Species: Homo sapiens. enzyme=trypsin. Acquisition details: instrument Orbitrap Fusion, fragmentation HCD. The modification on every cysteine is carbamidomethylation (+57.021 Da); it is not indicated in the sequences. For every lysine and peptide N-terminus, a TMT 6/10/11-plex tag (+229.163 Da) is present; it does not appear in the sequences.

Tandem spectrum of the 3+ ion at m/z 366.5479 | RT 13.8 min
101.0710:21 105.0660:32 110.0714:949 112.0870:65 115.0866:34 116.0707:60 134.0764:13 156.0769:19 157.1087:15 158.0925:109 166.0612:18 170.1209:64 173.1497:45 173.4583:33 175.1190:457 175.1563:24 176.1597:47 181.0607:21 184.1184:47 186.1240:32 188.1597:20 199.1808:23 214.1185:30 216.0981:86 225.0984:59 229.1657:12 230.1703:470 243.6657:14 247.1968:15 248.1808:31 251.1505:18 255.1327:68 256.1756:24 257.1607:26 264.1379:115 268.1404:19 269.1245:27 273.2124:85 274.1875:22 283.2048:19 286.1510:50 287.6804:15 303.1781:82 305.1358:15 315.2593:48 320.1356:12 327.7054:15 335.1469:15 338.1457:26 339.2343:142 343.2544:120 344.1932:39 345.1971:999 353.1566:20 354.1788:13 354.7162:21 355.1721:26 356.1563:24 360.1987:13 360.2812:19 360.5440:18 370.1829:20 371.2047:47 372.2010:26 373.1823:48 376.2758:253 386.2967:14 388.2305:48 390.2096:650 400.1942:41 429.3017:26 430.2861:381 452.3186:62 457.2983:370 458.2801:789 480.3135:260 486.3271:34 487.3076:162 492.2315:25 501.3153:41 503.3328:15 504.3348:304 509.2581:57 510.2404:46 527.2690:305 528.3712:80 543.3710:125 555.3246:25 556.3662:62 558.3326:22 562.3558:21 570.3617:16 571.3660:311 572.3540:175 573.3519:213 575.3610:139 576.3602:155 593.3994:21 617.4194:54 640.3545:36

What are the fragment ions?
345.1971 is b1 | 110.0714 is imm(H) | 458.2801 is b2 | 390.2096 is y3 | 230.1703 is cleaved tag | 175.1190 is y1 | 430.2861 is a2 | 571.3660 is b3 | 527.2690 is y4 | 543.3710 is a3 | 264.1379 is y4^2 | 158.0925 is y1-17 | 216.0981 is int(SQ) | 303.1781 is y2 | 255.1327 is y4-18^2 | 112.0870 is imm(R-17) | 225.0984 is int(HS) | 509.2581 is y4-18 | 286.1510 is y2-17 | 373.1823 is y3-17 | 510.2404 is y4-17 | 640.3545 is y5 | 372.2010 is y3-18 | 101.0710 is imm(Q) | 354.7162 is b4^2 | 353.1566 is int(HSQ) | 360.5440 is precursor-18^3 | 251.1505 is int(LH) | 335.1469 is int(HSQ-18) | 157.1087 is y1-18

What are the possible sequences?
DLLHSQR (very high, 99%)